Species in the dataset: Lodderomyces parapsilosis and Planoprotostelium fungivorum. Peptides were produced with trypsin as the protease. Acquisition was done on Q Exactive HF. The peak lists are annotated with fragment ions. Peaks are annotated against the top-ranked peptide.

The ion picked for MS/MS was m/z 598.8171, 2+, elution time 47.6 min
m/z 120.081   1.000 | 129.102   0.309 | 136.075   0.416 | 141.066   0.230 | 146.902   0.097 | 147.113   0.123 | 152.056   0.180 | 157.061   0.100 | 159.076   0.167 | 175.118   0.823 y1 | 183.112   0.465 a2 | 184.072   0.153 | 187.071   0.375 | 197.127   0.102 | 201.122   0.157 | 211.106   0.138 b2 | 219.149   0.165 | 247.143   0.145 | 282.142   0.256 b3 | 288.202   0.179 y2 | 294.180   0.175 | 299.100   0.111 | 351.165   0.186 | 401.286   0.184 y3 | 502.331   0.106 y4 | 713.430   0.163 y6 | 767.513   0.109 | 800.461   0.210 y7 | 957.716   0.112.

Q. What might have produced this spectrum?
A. (pyro)-QVADSNPTLIR (confidence 0.99)

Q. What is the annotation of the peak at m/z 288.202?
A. For m/z 288.202, the assignment is y2: the last 2 residues (IR), charge 1+.

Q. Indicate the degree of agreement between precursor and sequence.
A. The error is 0.0 ppm, given a calculated m/z of 598.8171.

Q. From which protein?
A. EGF-like domain-containing protein (PROFUN_07434, A0A2P6NLE1, Planoprotostelium fungivorum), residues 285 to 295.

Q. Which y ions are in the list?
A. y1, y2, y3, y4, y6 and y7.